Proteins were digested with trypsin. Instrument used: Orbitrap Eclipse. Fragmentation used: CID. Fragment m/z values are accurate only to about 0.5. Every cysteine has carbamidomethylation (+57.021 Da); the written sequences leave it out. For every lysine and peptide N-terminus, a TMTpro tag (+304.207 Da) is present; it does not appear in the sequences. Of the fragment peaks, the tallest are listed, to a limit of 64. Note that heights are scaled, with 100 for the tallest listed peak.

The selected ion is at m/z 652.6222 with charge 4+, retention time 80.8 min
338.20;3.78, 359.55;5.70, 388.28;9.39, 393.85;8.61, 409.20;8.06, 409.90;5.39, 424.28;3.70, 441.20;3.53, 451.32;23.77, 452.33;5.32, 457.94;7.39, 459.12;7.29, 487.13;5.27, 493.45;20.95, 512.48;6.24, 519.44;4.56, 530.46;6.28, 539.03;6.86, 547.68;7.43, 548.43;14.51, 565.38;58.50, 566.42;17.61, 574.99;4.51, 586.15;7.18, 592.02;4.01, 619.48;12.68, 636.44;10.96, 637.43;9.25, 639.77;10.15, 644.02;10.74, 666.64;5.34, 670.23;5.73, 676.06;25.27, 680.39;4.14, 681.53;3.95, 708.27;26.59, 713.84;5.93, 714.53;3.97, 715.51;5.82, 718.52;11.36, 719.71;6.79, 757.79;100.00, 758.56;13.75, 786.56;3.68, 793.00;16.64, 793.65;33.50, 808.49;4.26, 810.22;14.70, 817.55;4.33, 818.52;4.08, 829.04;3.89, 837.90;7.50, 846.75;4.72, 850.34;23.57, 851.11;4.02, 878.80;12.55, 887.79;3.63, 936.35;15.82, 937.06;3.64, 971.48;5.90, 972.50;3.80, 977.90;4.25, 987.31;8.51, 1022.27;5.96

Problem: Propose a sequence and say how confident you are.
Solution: {"GVSAVVVGADRVVANGDTANK": "very strong"}

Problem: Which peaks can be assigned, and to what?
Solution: y1 at 451.32 | y1 iso1 at 452.33 | b3 at 548.43 | y2 at 565.38 | y2 iso1 at 566.42 | b4 at 619.48 | y3 at 636.44 | b12++ at 708.27 | b5 at 718.52 | b5 iso1 at 719.71 | b13++ at 757.79 | b14++ at 793.00 | b6 at 817.55 | b15++ at 850.34 | b16++ at 878.80 | b17++ at 936.35

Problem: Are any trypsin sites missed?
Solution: The sequence shows 1: after R11.